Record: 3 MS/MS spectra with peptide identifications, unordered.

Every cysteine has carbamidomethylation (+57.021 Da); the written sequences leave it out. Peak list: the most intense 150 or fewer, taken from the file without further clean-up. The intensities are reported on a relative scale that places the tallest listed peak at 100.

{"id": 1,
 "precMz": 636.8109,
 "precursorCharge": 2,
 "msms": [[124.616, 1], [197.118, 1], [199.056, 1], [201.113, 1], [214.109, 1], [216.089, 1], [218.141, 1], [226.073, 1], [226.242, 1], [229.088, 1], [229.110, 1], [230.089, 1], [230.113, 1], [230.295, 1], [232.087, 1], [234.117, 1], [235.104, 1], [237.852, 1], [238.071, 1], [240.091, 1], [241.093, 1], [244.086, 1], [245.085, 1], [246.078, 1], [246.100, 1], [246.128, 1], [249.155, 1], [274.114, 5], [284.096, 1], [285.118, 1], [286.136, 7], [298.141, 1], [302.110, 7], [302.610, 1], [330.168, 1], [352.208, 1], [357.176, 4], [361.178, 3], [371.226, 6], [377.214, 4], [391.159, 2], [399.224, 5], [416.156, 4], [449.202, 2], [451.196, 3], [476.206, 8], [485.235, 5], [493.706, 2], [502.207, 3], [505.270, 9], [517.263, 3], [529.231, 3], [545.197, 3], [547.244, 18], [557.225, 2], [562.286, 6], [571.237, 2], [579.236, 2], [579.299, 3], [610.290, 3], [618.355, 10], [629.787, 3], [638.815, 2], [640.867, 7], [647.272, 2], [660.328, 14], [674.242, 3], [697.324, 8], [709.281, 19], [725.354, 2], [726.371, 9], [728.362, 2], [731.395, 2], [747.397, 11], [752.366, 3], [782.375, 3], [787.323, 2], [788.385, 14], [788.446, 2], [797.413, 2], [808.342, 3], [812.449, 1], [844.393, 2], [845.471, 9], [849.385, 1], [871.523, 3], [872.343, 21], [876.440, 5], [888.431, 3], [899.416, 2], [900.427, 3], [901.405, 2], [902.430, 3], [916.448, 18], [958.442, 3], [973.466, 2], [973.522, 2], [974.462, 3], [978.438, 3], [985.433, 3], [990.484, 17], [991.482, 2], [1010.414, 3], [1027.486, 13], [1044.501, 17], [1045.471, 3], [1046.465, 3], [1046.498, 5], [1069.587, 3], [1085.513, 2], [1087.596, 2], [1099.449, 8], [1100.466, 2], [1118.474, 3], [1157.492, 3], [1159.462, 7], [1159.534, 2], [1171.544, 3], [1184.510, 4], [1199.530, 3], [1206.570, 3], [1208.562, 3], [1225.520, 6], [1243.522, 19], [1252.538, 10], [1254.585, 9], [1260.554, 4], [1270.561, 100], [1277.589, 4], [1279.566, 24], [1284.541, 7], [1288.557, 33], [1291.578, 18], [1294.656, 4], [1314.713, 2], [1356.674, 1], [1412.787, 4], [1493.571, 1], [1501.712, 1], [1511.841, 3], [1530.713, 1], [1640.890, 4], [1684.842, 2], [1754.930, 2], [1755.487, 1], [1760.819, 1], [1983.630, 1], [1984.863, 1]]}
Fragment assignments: 361.178 y3 +ADR, 476.206 y4 +D, 547.244 y5 +A, 660.328 y6 +L, 788.385 y7 +Q, 916.448 y8 +Q, 1044.501 y9 +Q, 579.299 y10++ +L, 357.176 b3 +DLQ, 485.235 b4 +Q, 726.371 b6 +QL, 797.413 b7 +A, 529.231 y5-H2O, 899.416 y8-NH3, 1027.486 y9-NH3
Possible identities:
* DLQQQLADADR - 0.99
Calculated mass: 1271.6106 Da
Mass error: -2.6 ppm
Explained intensity: 18%
Cleavages seen: 8 of 10

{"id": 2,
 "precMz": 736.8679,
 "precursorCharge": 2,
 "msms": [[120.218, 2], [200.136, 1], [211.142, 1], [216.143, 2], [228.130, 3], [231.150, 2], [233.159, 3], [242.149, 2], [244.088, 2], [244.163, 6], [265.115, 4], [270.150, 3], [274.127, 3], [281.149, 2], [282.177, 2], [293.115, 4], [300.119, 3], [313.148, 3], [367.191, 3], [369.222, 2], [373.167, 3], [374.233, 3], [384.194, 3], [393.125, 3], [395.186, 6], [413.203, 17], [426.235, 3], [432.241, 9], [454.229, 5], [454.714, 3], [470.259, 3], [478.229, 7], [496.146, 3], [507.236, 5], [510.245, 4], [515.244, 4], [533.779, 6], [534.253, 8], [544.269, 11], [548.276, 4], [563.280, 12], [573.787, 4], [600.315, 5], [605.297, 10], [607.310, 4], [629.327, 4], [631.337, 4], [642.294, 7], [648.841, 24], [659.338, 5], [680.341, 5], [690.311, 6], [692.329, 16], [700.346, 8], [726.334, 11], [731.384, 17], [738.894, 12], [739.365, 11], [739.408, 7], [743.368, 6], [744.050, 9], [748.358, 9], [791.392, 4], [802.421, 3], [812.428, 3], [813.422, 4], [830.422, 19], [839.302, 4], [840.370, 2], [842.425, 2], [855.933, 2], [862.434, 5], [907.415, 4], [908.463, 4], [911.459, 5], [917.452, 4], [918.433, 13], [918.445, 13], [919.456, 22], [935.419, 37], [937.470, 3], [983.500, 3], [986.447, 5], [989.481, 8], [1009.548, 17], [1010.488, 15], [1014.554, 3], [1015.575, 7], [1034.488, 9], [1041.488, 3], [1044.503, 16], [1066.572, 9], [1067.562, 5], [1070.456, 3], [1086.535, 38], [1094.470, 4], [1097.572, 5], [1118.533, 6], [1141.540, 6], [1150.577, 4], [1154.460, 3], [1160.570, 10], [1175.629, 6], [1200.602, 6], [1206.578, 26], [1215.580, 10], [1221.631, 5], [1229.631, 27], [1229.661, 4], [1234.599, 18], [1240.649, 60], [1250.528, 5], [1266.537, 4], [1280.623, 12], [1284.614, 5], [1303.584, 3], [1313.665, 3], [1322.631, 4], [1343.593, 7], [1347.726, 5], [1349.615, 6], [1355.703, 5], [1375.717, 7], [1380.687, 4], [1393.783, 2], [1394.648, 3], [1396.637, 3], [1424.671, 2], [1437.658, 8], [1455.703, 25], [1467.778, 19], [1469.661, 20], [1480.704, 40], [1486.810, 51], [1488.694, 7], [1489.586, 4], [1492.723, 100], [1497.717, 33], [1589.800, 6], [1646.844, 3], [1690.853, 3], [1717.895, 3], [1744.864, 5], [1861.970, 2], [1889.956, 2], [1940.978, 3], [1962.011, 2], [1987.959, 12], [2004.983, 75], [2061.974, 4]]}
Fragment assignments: 432.241 y4, 563.280 y5 +M, 700.346 y6 +H, 813.422 y7 +L, 1009.548 y9 +PV, 1066.572 y10 +G, 533.779 y10++, 1229.631 y11 +Y, 244.088 b2 +NE, 1041.488 b9, 642.294 b6-H2O
Possible identities:
* NEYGPVLHMPTSK - 0.90
Calculated mass: 1471.7129 Da
Mass error: +5.6 ppm
Explained intensity: 8%
Cleavages seen: 7 of 12

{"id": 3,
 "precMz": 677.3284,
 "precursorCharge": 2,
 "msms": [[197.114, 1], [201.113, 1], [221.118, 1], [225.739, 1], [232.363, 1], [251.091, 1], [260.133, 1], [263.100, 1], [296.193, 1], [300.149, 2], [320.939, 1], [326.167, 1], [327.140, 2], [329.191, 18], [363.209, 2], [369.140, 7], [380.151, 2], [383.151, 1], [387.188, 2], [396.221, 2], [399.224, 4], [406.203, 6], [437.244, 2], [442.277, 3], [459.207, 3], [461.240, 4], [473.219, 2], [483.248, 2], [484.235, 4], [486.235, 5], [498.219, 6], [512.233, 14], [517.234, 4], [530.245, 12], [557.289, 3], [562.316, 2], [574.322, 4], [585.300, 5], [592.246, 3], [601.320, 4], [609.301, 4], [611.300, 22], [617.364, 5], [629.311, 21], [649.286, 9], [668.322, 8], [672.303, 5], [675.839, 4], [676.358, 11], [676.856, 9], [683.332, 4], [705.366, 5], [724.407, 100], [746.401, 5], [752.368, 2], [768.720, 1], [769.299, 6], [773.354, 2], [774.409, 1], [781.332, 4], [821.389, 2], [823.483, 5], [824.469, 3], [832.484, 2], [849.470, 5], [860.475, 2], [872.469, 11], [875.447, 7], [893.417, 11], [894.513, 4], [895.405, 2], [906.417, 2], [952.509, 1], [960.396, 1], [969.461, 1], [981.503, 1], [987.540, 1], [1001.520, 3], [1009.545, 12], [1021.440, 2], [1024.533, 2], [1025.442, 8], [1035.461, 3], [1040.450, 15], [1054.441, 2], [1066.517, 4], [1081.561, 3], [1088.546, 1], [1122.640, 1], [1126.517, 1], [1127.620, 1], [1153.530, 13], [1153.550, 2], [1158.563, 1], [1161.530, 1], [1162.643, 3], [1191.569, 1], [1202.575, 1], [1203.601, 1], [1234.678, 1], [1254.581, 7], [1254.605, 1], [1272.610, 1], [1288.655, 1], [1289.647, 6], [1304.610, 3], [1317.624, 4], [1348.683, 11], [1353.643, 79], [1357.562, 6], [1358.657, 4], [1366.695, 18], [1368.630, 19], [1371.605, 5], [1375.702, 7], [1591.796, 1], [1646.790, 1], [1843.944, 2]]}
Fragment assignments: 406.203 y4, 649.286 y6 +DQ, 893.417 y8 +LM, 1040.450 y9 +M[Oxidation], 1153.530 y10 +L, 1254.581 y11 +T, 461.240 b4, 574.322 b5 +L, 705.366 b6 +M, 517.234 y5-NH3, 296.193 b3-H2O, 1161.530 b11-H2O, 668.322 precursor-H2O++, 1353.643 precursor
Possible identities:
* VTLM[Oxidation]LMDQGSSR - 0.90
Calculated mass: 1352.6428 Da
Mass error: -0.4 ppm
Explained intensity: 24%
Cleavages seen: 7 of 11

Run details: The sample comes from Mus musculus. For digestion, trypsin was used. Tandem mass spectra were obtained on timsTOF Pro 2. The software merged each recognised isotope cluster into one peak at charge 1.